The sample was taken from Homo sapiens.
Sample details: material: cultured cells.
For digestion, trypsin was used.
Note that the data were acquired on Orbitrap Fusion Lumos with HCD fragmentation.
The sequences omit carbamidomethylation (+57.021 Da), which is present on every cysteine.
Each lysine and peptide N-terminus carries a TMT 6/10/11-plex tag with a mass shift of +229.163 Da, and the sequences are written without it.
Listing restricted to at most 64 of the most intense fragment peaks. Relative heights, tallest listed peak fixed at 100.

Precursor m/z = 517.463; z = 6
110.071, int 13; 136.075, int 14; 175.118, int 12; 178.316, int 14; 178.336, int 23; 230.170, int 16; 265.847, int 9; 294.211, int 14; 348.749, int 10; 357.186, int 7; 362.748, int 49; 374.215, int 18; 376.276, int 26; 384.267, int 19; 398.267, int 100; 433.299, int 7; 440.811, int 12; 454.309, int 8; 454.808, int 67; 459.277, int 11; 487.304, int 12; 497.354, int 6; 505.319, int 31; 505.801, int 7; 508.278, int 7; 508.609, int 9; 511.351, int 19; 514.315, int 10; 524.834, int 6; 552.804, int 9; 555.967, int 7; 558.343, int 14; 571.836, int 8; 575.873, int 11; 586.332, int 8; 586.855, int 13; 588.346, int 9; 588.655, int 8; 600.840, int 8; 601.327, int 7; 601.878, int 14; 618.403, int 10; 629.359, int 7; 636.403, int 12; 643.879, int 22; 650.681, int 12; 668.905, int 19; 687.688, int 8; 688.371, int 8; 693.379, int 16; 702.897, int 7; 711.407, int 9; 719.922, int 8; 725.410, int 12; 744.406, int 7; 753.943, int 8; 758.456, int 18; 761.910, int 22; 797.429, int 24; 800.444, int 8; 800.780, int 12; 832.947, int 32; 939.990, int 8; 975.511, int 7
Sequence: KHALLEADVAAHQDRIDGITIQAR - 0.99
Elemental formula: C129[13C]8H229N39[15N]2O40; Backbone bonds with an ion: 18 of 23; From protein: Spectrin alpha chain, non-erythrocytic 1 (SPTAN1, Q13813); Precursor neutral mass: 3098.734 Da; Order not shown by the fragments: K1-H2, Q13-D14, R15-D17, Q22-A23
Fragment annotation: b3++ = 398.267; b4++ = 454.808; b2++ = 362.748; y15++ = 832.947; y14++ = 797.429; y13++ = 761.910; b8++ = 668.905; b5++ = 511.351; y3 = 374.215; y7 = 758.456; tag ion = 230.170; y12++ = 693.379; imm(H) = 110.071; b18+++ iso1 = 800.780; y18+++ = 650.681; y4 = 487.304; y1 = 175.118; b6++ = 575.873; y13+++ iso1 = 508.609; y5 = 588.346; b3+++ = 265.847; y17++ = 939.990; y16+++ = 588.655; y10++ = 571.836; b18+++ = 800.444; y13+++ = 508.278; y18++ = 975.511; y3-NH3 = 357.186